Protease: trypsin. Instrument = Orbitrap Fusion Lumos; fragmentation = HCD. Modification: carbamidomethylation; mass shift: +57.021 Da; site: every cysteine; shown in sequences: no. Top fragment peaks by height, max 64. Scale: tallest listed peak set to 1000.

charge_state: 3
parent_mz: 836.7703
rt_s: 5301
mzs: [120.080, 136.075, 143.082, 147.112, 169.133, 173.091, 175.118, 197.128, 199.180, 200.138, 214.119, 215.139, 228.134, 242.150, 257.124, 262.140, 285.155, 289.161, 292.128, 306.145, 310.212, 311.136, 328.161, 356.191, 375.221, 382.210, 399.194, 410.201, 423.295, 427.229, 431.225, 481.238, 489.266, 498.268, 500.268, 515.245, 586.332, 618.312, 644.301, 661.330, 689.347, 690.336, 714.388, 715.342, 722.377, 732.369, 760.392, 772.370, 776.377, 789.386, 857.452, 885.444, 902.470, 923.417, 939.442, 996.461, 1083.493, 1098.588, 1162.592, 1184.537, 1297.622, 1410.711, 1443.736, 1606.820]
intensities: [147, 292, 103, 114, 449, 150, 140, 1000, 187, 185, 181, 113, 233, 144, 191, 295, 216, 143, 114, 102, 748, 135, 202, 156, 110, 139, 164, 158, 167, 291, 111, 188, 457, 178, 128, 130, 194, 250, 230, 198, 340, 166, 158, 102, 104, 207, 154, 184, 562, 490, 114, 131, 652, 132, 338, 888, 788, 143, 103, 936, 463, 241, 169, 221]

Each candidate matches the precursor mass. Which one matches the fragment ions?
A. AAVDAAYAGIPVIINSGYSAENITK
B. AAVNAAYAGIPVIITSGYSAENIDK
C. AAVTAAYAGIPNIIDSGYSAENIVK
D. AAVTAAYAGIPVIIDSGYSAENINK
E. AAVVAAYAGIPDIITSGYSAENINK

Answer: B

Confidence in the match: very high, 99%
Ion assignments:
- 197.128: PV internal
- 1184.537: y11
- 996.461: y9
- 1083.493: y10
- 310.212: IPV internal
- 902.470: b10
- 776.377: y7
- 789.386: b9
- 1297.622: y12
- 489.266: y4
- 169.133: PV-CO internal
- 689.347: y6
- 939.442: y8
- 262.140: y2
- 136.075: immonium Y
- 427.229: b5
- 618.312: y5
- 1410.711: y13
- 228.134: NI internal
- 644.301: b7-NH3
- 1606.820: y15
- 285.155: AVN internal
- 732.369: b8
- 661.330: b7
- 257.124: NAA internal
- 481.238: b6-NH3
- 200.138: NI-CO internal
- 772.370: b9-NH3
- 214.119: VN internal
- 498.268: b6
- 423.295: IPVI internal
- 410.201: b5-NH3
- 356.191: b4
- 242.150: b3
- 1098.588: b12
- 885.444: b10-NH3
- 147.112: y1
- 292.128: YAG internal
- 215.139: IT internal
- 375.221: y3
- 143.082: b2
- 306.145: AAY internal
- 715.342: b8-NH3